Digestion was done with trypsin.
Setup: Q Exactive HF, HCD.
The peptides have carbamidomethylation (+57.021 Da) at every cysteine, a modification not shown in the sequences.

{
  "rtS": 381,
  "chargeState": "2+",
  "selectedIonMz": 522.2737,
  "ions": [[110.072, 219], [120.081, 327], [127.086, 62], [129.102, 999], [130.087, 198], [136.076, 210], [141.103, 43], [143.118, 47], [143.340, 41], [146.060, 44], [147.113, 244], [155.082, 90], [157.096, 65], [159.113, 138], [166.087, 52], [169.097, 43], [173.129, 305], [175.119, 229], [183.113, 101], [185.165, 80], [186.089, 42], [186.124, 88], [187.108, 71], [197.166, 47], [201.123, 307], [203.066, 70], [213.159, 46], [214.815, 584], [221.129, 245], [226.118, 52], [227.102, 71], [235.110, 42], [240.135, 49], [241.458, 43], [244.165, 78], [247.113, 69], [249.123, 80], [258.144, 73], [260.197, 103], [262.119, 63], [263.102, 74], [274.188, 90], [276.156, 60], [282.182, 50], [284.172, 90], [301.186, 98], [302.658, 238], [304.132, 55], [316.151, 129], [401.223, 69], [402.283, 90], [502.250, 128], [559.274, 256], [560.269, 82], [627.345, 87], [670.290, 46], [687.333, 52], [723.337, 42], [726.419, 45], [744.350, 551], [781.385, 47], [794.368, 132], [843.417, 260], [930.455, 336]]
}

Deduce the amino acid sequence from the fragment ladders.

The precursor is at m/z 522.2737, its charge is 2+, and its neutral mass is 1042.533 Da.

The y ions, taken from the C-terminus, build up from water plus a proton (19.018):
y1 147.113: +128.095 = K
y2 276.156: +129.043 = E
y4 502.250: +226.094 = possibly E + P (order not shown)
y5 559.274: +57.024 = G
y6 687.333: +128.059 = Q
y7 744.350: +57.017 = G
y8 843.417: +99.067 = V
y9 930.455: +87.038 = S
Gap between the last y ion and the whole peptide (MH+): 113.09 = L/I

Result: LSVGQG[226.094]EK, incomplete where a mass is shown. Leu and Ile weigh the same, so both are written L.

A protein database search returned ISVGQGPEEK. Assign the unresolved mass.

226.094 Da is PE, whose residues add up to 226.095.
Its calculated mass is 1042.529 Da, and the precursor gives 1042.533.

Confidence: firm, 99%
Ion assignments: 129.102 y(1)-H2O+ | 130.087 y(1)-NH3+ | 147.113 y(1)+ | 173.129 a(2)+ | 183.113 b(2)-H2O+ | 201.123 b(2)+ | 258.144 y(2)-H2O+ | 276.156 y(2)+ | 282.182 b(3)-H2O+ | 502.250 y(4)+ | 559.274 y(5)+ | 687.333 y(6)+ | 744.350 y(7)+ | 843.417 y(8)+ | 930.455 y(9)+